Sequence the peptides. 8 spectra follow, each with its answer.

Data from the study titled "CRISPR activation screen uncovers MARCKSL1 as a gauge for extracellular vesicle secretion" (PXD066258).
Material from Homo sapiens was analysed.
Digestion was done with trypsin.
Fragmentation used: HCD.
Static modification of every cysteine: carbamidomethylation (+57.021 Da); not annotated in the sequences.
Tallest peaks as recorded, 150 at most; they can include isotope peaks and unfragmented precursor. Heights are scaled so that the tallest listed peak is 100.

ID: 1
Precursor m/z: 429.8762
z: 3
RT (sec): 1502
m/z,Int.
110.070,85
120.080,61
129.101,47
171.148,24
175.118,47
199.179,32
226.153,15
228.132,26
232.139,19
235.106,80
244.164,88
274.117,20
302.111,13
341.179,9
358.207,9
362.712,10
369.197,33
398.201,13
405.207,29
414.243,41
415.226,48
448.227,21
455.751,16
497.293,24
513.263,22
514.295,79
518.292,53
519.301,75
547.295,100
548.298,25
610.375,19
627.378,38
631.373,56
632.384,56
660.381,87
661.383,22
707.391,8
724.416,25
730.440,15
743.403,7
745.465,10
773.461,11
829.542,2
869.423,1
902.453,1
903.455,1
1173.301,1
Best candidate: DFDWNLKHGR
Probability: 99%
Elemental formula: C58H82N18O16; Measured neutral mass: 1286.607 Da
Peak labels: 110.070 [imm. H], 120.080 [imm. F], 175.118 [y1], 232.139 [y2], 235.106 [a2], 362.712 [y6^2+], 369.197 [y3], 455.751 [y7^2+], 497.293 [y4], 513.263 [y8^2+], 610.375 [y5], 707.391 [y6-NH3], 724.416 [y6]

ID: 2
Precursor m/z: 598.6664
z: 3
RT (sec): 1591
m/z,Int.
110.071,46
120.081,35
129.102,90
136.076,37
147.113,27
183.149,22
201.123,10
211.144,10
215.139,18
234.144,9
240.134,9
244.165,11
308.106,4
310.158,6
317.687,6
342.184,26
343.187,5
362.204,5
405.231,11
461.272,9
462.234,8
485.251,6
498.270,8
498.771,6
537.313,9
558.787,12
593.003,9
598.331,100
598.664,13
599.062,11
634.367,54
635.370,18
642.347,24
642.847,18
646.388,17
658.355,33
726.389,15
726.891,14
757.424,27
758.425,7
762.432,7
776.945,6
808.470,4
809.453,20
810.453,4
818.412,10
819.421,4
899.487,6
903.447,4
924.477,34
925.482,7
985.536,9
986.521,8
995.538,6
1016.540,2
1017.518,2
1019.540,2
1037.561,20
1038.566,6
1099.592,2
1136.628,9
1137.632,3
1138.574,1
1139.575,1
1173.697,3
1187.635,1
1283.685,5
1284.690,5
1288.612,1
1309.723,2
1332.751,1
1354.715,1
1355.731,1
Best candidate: KEFGPVVIDYGKVQSK
Probability: 99%
Elemental formula: C83H132N20O24; Measured neutral mass: 1792.977 Da
Peak labels: 120.081 [imm. F], 129.102 [y1-H2O], 136.076 [imm. Y], 147.113 [y1], 234.144 [y2], 240.134 [b2-H2O], 362.204 [y3], 405.231 [y7^2+], 461.272 [y4], 462.234 [b4], 598.664 [precursor^3+], 646.388 [y6], 658.355 [b6], 757.424 [b7], 758.425 [b7 isotope], 809.453 [y7], 810.453 [y7 isotope], 924.477 [y8], 925.482 [y8 isotope], 985.536 [b9], 1037.561 [y9], 1038.566 [y9 isotope], 1136.628 [y10], 1137.632 [y10 isotope], 1332.751 [y12]

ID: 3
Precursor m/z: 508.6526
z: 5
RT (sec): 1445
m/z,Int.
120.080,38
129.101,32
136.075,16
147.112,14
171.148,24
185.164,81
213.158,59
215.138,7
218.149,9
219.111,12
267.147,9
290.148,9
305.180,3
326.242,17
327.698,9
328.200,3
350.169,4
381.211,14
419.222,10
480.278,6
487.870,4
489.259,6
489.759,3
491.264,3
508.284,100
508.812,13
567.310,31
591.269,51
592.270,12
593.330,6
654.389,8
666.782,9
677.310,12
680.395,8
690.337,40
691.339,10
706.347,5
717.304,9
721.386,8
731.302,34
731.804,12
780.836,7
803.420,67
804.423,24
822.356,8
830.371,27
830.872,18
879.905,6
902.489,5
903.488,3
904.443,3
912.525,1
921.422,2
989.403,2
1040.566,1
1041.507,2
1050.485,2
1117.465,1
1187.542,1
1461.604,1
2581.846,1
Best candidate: VVPCRHDWHQTGGEVTISVYAK
Probability: 90%
Elemental formula: C112H171N33O33S; Measured neutral mass: 2538.227 Da
Peak labels: 129.101 [y1-H2O], 136.075 [imm. Y], 147.112 [y1], 171.148 [a2], 218.149 [y2], 350.169 [internal-SVY], 381.211 [y3], 480.278 [y4], 567.310 [y5], 680.395 [y6], 830.371 [b14^2+], 830.872 [b14^2+ isotope], 879.905 [b15^2+], 921.422 [b16-H2O^2+], 1050.485 [b8], 1187.542 [b9]

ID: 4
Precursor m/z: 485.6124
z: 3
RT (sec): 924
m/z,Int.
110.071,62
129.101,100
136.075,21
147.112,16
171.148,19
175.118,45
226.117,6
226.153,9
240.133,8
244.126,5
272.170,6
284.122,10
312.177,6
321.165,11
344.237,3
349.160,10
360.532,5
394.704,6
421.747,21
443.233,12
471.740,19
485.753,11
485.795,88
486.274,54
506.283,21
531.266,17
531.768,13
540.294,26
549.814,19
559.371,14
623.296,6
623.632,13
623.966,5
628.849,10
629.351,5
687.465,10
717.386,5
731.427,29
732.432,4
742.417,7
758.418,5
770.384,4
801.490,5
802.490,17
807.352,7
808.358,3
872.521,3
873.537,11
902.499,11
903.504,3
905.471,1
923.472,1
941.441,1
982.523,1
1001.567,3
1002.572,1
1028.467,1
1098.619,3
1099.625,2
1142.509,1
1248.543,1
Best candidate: VVSAPVGKETPSKR
Probability: 90%
Elemental formula: C63H111N19O20; Measured neutral mass: 1453.815 Da
Peak labels: 171.148 [a2], 175.118 [y1], 549.814 [y10^2+], 628.849 [y12^2+], 629.351 [y12^2+ isotope], 717.386 [y6], 902.499 [y8], 903.504 [y8 isotope], 1001.567 [y9], 1002.572 [y9 isotope], 1098.619 [y10], 1099.625 [y10 isotope]

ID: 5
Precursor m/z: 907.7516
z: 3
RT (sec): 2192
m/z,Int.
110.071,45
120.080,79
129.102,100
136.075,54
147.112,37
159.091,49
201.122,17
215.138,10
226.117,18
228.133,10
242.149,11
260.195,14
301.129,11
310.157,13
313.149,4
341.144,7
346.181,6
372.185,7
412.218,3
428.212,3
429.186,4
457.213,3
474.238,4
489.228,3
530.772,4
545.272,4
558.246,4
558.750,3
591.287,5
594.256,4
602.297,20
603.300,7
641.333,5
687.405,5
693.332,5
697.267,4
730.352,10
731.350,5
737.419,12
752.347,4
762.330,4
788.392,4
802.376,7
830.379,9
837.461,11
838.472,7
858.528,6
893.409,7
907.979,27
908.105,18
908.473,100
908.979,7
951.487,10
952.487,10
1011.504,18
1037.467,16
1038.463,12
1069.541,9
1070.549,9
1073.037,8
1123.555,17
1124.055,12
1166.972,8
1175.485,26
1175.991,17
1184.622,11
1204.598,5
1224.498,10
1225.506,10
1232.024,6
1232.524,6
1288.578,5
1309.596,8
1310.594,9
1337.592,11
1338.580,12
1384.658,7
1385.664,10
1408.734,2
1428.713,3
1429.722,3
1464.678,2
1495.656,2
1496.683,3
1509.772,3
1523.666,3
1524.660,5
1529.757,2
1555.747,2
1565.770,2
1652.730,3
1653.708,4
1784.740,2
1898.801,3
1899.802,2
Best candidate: CDVDRLAFSCIWEMNHNAEILK
Probability: 90%
Elemental formula: C117H181N33O36S3; Measured neutral mass: 2720.233 Da
Peak labels: 110.071 [imm. H], 120.080 [imm. F], 129.102 [y1-H2O], 147.112 [y1], 159.091 [imm. W], 260.195 [y2], 428.212 [internal-NAEI], 489.228 [b8^2+], 591.287 [y10-NH3^2+], 687.405 [y6], 762.330 [b12^2+], 830.379 [b7], 1069.541 [y9], 1070.549 [y9 isotope], 1224.498 [b10], 1225.506 [b10 isotope], 1309.596 [a11], 1310.594 [a11 isotope], 1337.592 [b11], 1384.658 [y11], 1385.664 [y11 isotope], 1523.666 [b12], 1524.660 [b12 isotope], 1652.730 [b13]

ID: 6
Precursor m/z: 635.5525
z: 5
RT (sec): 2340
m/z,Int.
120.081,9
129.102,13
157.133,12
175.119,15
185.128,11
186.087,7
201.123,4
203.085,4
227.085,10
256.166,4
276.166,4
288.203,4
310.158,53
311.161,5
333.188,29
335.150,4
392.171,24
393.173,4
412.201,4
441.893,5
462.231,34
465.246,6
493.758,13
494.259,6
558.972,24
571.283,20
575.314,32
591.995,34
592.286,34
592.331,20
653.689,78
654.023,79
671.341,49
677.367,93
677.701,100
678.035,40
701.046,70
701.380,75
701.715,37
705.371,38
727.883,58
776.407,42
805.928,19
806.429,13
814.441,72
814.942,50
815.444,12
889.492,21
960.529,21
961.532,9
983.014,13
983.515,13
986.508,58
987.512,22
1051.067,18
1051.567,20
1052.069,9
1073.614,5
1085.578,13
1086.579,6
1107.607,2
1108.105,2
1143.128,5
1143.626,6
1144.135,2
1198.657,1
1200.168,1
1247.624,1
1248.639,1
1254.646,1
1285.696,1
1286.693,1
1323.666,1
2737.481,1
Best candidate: GRVRPGETLLIHSGSGGVGQAAIAIALSLGCR
Probability: 90%
Elemental formula: C135H233N45O41S; Measured neutral mass: 3172.726 Da
Peak labels: 157.133 [internal-AI-CO], 175.119 [y1], 185.128 [internal-AI], 186.087 [internal-GQ], 201.123 [internal-LS], 256.166 [internal-AAI], 335.150 [y2], 392.171 [y3], 393.173 [y3 isotope], 558.972 [b17^3+], 591.995 [b18^3+], 592.286 [y5], 592.331 [b18^3+ isotope], 653.689 [b20^3+], 654.023 [b20^3+ isotope], 677.367 [b21^3+], 677.701 [b21^3+ isotope], 678.035 [b21^3+ 2nd isotope], 701.046 [b22^3+], 701.380 [b22^3+ isotope], 701.715 [b22^3+ 2nd isotope], 705.371 [y6], 776.407 [y7], 889.492 [y8], 960.529 [y9], 961.532 [y9 isotope], 1051.067 [b22^2+], 1051.567 [b22^2+ isotope], 1052.069 [b22^2+ 2nd isotope], 1073.614 [y10], 1107.607 [b23^2+], 1108.105 [b23^2+ isotope], 1143.128 [b24^2+], 1143.626 [b24^2+ isotope], 1144.135 [b24^2+ 2nd isotope], 1198.657 [y12-NH3]

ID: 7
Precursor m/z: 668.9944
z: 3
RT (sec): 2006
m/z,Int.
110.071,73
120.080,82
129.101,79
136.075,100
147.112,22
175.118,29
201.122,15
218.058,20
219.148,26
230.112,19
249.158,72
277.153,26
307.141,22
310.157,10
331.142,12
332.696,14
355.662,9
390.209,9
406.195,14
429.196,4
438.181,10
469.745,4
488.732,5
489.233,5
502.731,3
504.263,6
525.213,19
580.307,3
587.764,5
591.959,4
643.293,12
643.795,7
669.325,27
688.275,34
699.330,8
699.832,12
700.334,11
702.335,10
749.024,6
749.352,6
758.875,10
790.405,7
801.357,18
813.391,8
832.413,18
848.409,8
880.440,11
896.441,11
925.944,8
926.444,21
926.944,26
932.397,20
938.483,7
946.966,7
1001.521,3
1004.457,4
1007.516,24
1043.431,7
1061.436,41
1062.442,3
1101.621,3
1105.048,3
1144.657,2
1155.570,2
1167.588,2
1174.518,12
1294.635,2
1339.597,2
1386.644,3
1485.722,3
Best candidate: HVDRSDFFTSFYDKLK
Probability: 90%
Elemental formula: C93H133N23O27; Measured neutral mass: 2003.961 Da
Peak labels: 110.071 [imm. H], 120.080 [imm. F], 129.101 [y1-H2O], 136.075 [imm. Y], 147.112 [y1], 355.662 [b6^2+], 429.196 [b7^2+], 502.731 [b8^2+], 587.764 [b10-H2O^2+], 925.944 [y15-NH3^2+], 1001.521 [y8], 1004.457 [b8], 1174.518 [b10-H2O], 1339.597 [b11]

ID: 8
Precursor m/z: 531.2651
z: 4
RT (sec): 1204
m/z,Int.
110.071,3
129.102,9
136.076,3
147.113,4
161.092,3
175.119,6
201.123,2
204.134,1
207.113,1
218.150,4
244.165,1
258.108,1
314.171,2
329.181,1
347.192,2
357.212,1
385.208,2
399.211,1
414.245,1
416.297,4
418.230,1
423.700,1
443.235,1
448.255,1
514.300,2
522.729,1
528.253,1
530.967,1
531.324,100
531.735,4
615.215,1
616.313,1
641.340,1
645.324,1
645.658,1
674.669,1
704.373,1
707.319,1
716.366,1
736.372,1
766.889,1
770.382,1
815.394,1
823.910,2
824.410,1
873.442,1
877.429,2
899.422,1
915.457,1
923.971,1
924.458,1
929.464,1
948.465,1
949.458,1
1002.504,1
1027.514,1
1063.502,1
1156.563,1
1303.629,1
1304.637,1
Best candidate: TSSTVNTKFEKEELESHR
Probability: 99%
Elemental formula: C89H144N26O34; Measured neutral mass: 2121.031 Da
Peak labels: 110.071 [imm. H], 161.092 [a2], 175.119 [y1], 258.108 [b3-H2O], 399.211 [y3], 528.253 [y4], 616.313 [y15^3+], 641.340 [y5], 645.324 [y16^3+], 645.658 [y16^3+ isotope], 716.366 [y11^2+], 766.889 [y12^2+], 770.382 [y6], 815.394 [y13-NH3^2+], 823.910 [y13^2+], 824.410 [y13^2+ isotope], 873.442 [y14^2+], 899.422 [y7], 915.457 [y15-NH3^2+], 923.971 [y15^2+], 948.465 [b9-H2O], 1002.504 [y17-NH3^2+], 1027.514 [y8], 1156.563 [y9], 1303.629 [y10], 1304.637 [y10 isotope]